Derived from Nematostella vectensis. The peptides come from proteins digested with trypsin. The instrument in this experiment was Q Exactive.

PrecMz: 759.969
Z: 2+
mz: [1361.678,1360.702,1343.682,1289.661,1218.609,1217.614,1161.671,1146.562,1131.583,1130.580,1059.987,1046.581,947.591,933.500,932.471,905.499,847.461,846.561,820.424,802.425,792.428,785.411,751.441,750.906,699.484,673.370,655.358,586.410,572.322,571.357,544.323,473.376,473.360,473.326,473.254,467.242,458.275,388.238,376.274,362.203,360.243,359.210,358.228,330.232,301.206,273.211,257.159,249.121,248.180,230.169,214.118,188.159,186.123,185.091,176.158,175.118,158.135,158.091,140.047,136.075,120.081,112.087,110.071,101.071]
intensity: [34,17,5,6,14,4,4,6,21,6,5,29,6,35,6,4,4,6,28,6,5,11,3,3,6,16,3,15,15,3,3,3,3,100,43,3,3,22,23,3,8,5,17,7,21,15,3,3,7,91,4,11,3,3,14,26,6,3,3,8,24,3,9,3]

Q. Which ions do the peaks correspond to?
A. 376.274 [y1 +K(tmt)], 473.326 [y2 +P], 586.410 [y3 +L], 846.561 [y5 +FL], 358.228 [b1 +(tmt)-Q], 473.254 [b2 +D], 572.322 [b3 +V], 673.370 [b4 +T], 655.358 [b4-18], 802.425 [b5-18], 330.232 [a1], 544.323 [a3], 101.071 [immonium Q], 120.081 [immonium F], 230.169 [cleaved tag]

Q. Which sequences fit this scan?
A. (tmt)-QDVTFLLPK(tmt)
Conf.: almost certain

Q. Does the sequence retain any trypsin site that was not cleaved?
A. The peptide contains none.

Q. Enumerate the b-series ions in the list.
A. b1, b2, b3 and b4.